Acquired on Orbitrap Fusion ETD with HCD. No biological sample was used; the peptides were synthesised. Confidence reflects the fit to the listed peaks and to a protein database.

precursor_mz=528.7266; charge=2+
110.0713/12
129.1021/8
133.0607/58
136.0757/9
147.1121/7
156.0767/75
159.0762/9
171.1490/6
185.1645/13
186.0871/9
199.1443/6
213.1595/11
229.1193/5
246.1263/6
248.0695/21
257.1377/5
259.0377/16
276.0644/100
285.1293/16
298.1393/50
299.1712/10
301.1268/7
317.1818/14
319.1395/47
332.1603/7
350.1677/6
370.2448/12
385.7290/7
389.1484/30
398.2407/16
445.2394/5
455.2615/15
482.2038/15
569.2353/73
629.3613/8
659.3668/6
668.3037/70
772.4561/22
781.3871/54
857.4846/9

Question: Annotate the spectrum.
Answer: 110.0713 = imm. H, 136.0757 = imm. Y, 156.0767 = y(1), 185.1645 = internal-LV-CO, 213.1595 = internal-LV, 248.0695 = a(2), 276.0644 = b(2), 301.1268 = y(2)-H2O, 319.1395 = y(2), 332.1603 = internal-VSY-H2O, 350.1677 = internal-VSY, 389.1484 = b(3), 482.2038 = y(3), 569.2353 = y(4), 668.3037 = y(5), 781.3871 = y(6)

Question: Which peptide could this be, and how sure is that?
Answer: DC(+57.02)LVSYYH 99%

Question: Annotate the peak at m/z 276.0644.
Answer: That's b(2) at m/z 276.0644, in other words the first 2 residues (DC), charge 1+.

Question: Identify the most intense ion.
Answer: What appears at m/z 276.0644 is b(2), namely the first 2 residues (DC), charge 1+.

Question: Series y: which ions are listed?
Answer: y1, y2, y3, y4, y5 and y6.

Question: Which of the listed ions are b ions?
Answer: b2 and b3.